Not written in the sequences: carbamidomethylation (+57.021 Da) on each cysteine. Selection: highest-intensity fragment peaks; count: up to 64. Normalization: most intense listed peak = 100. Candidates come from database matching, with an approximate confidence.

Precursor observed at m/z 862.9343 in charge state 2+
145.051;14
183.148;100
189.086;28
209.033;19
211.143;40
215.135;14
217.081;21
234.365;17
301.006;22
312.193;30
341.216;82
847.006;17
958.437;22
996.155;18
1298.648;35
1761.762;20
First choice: SEPITSTSTTIHEPPK [low, 60%]
Identified fragments: 341.216 -> y3 | 1298.648 -> y12 | 217.081 -> b2 | 189.086 -> a2 | 312.193 -> PIT internal

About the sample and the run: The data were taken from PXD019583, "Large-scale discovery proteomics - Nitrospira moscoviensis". Sample organism: Nitrospira moscoviensis. The sample: run type: fraction series; strain: M-1; genome: NZ_CP011801.1; material: cells; medium: NOB mineral salts medium with nitrite; setting: membrane bioreactor, steady state; extract: soluble protein fraction, high pH reversed-phase fractionated; fraction: high pH fraction 8. Digestion: trypsin. Mass spectrometer: Q Exactive.